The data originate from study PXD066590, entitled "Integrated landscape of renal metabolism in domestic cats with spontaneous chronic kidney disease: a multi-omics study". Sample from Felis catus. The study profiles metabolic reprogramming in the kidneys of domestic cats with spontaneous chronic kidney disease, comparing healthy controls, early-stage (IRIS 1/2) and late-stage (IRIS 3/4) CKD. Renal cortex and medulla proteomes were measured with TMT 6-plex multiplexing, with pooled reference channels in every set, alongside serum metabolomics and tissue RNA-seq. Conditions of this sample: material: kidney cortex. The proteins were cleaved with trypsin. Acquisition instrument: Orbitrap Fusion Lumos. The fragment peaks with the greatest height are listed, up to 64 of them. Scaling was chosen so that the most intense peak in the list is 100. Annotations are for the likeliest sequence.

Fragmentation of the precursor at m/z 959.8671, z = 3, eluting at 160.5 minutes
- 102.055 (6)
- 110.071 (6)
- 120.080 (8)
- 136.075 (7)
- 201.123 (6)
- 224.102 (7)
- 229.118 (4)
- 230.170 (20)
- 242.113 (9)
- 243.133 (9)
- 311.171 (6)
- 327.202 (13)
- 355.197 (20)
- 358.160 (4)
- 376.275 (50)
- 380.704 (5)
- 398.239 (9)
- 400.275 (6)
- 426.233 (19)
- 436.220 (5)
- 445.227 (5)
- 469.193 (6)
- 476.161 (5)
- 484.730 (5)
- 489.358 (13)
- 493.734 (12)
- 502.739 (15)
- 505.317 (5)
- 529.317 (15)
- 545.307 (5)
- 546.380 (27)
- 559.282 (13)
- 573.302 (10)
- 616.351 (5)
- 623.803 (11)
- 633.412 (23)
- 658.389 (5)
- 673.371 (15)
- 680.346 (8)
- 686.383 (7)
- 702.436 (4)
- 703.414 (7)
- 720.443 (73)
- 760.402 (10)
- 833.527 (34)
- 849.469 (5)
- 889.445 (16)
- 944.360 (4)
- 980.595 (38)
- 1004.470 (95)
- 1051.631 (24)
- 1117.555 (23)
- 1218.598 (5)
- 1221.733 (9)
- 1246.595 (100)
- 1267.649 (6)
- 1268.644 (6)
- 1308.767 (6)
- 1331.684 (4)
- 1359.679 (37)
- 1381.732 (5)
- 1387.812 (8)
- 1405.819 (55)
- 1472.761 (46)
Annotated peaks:
m/z 376.275: y1 +K(tmt)
m/z 489.358: y2 +L
m/z 546.380: y3 +G
m/z 633.412: y4 +S
m/z 720.443: y5 +S
m/z 833.527: y6 +I
m/z 980.595: y7 +F
m/z 1051.631: y8 +A
m/z 1221.733: y10 +GL
m/z 1308.767: y11 +S
m/z 1405.819: y12 +P
m/z 703.414: y12(2+)
m/z 400.275: b2 +(tmt)-GI
m/z 529.317: b3 +E
m/z 616.351: b4 +S
m/z 673.371: b5 +G
m/z 760.402: b6 +S
m/z 889.445: b7 +E
m/z 1004.470: b8 +D
m/z 1117.555: b9 +L
m/z 1246.595: b10 +E
m/z 1359.679: b11 +I
m/z 1472.761: b12 +L
m/z 702.436: y5-H2O
m/z 1387.812: y12-H2O
m/z 1218.598: a10
m/z 1331.684: a11
m/z 201.123: int(IS)
m/z 224.102: int(PSG-H2O)
m/z 229.118: int(DL)
m/z 242.113: int(PSG)
m/z 243.133: int(IE)
m/z 355.197: int(LPSG)
m/z 358.160: int(EDL)
m/z 426.233: int(PSGLA)
m/z 573.302: int(PSGLAF)
m/z 102.055: Imm-E
m/z 120.080: Imm-F
m/z 230.170: cleaved tag
Call: (tmt)-GIESGSEDLEILPSGLAFISSGLK(tmt) (confidence 99%)
Molecular formula: C123[13C]8H215N27[15N]2O42 | Monoisotopic mass: 2876.5789 Da | Error: +0.2 ppm | Explained intensity: 83% | From protein: Paraoxonase (PON1, A0ABI7WBS0) | Precursor neutral mass: 2876.579 Da | Order taken from the database: G1-I2, G15-L16